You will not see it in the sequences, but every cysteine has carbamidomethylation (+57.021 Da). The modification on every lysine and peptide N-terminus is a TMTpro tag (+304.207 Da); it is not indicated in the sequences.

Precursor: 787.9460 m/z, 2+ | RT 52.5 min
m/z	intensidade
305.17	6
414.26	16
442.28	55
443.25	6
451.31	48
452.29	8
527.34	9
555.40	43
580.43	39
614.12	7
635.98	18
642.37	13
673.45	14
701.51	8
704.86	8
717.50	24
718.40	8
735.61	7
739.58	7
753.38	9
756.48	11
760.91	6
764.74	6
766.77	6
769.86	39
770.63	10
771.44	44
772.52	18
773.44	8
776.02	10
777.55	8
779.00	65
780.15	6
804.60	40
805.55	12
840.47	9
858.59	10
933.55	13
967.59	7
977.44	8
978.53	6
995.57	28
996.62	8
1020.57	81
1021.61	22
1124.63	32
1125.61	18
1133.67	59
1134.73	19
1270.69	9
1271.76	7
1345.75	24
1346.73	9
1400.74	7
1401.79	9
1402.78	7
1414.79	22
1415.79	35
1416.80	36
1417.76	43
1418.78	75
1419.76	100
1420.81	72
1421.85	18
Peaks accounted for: [(414.26, "a1"), (442.28, "b1"), (443.25, "b1 13C"), (451.31, "y1"), (452.29, "y1 13C"), (527.34, "a2"), (555.40, "b2"), (580.43, "y2"), (642.37, "b3"), (717.50, "y3"), (718.40, "y3 13C"), (753.38, "b4-H2O"), (771.44, "b4"), (772.52, "b4 13C"), (779.00, "prec-H2O++"), (804.60, "y4"), (805.55, "y4 13C"), (840.47, "b5-H2O"), (858.59, "b5"), (933.55, "y5"), (967.59, "a6"), (995.57, "b6"), (996.62, "b6 13C"), (1020.57, "y6"), (1021.61, "y6 13C"), (1124.63, "b7"), (1125.61, "b7 13C"), (1133.67, "y7"), (1134.73, "y7 13C")]
Suggested sequence: HISESHEK
Chance of being right: 99%
Could also be: none close
Mods: only the fixed ones | Elemental formula: C56[13C]14H113N15[15N]4O21 | Monoisotopic mass: 1573.8710 Da | Bond coverage: 7 of 7 | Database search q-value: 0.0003 | Protein's organism: Homo sapiens | Residues whose order the peaks leave open: none

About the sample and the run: Derived from Homo sapiens. The protease used was trypsin. Note that the data were acquired on Orbitrap Fusion with CID fragmentation. MS2 resolution: low (0.5 m/z tolerance).